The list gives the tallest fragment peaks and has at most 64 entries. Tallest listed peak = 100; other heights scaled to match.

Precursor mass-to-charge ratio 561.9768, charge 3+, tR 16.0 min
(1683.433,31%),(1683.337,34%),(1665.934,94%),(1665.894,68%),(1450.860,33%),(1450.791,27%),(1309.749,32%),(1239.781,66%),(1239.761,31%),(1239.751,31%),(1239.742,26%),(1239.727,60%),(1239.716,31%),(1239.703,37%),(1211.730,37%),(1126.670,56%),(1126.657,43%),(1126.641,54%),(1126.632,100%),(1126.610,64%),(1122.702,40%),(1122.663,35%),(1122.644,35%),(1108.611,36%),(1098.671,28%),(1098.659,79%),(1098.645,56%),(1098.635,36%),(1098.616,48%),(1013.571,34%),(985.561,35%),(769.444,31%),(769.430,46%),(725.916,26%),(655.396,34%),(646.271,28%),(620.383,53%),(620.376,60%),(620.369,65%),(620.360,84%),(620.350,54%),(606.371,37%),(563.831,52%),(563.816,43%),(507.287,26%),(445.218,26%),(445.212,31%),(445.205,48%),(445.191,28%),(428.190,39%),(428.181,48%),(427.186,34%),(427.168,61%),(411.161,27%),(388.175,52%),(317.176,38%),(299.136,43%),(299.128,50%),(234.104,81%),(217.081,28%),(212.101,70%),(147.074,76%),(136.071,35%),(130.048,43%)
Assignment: IRKQEWTAIIPNSQ
Probability correct: 90%
Elemental formula: C75H122N22O22; Calculated mass: 1682.9104 Da; Backbone bonds with an ion: 6 of 13; Protein: T-cell immunomodulatory protein (ITFG1, Q8TB96); Species: Homo sapiens; Measured neutral mass: 1682.909 Da
Fragment assignments: 147.07 (y1), 234.10 (y2), 445.21 (y4), 655.40 (b5), 1013.57 (b8), 507.29 (b8 2+), 1126.64 (b9), 563.82 (b9 2+), 1239.72 (b10), 620.36 (b10 2+), 1450.79 (b12), 725.92 (b12 2+), 769.43 (b13 2+), 130.05 (y1-NH3), 217.08 (y2-NH3), 427.19 (y4-H2O), 428.18 (y4-NH3), 1108.61 (b9-H2O), 985.56 (a8), 1098.65 (a9), 1211.73 (a10), 299.14 (internal-PNS)

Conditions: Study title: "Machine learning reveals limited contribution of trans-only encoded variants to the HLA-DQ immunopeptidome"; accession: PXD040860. Source organism: Homo sapiens. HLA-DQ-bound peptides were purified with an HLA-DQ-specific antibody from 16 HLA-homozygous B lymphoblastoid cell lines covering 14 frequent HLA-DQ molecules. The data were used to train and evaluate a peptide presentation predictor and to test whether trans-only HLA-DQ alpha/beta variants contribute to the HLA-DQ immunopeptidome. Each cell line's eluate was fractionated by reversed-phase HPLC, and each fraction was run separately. Was there a digestion step? No, the peptides were measured without protease treatment. The experiment used TripleTOF 5600 as its mass spectrometer.